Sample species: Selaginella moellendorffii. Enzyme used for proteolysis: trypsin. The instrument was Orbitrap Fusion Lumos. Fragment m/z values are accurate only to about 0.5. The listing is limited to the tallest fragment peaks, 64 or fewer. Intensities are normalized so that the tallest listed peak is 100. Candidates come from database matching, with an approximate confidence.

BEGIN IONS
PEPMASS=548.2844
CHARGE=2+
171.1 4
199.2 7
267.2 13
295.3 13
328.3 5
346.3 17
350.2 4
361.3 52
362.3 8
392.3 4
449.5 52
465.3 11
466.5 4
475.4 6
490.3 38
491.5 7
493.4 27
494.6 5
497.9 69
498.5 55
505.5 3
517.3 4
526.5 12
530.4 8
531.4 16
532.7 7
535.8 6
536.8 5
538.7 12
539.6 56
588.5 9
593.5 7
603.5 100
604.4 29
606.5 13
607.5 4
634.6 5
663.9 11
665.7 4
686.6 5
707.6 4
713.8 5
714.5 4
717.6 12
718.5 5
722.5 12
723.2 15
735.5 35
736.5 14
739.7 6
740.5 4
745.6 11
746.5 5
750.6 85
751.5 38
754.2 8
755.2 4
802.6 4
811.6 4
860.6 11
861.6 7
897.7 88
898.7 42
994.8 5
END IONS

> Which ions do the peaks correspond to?
361.3 y(2)+ +WR; 490.3 y(3)+ +E; 603.5 y(4)+ +L; 750.6 y(5)+ +F; 897.7 y(6)+ +F; 449.5 y(6)++; 994.8 y(7)+ +P; 497.9 y(7)++; 199.2 b(2)+ +TP; 346.3 b(3)+ +F; 493.4 b(4)+ +F; 606.5 b(5)+ +L; 735.5 b(6)+ +E; 328.3 b(3)-H2O+; 475.4 b(4)-H2O+; 588.5 b(5)-H2O+; 717.6 b(6)-H2O+; 465.3 a(4)+; 707.6 a(6)+; 539.6 precursor-H2O++; 362.3 y(2)+ iso1; 491.5 y(3)+ iso1; 604.4 y(4)+ iso1; 607.5 b(5)+ iso1; 718.5 b(6)-H2O+ iso1; 736.5 b(6)+ iso1; 751.5 y(5)+ iso1; 898.7 y(6)+ iso1

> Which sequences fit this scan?
TPFFLEWR - almost certain, 99%

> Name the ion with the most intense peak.
The ion y(4)+ gives the peak at m/z 603.5; it corresponds to the last 4 residues (LEWR), charge 1+.

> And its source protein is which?
Nitronate monooxygenase domain-containing protein (SELMODRAFT_267769, D8RTU3), residues 243 to 250 (other genes whose proteins hold it: 1).

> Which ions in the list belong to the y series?
y2, y3, y4, y5, y6 and y7.

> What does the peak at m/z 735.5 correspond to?
What appears at m/z 735.5 is b(6)+, namely the first 6 residues (TPFFLE), charge 1+.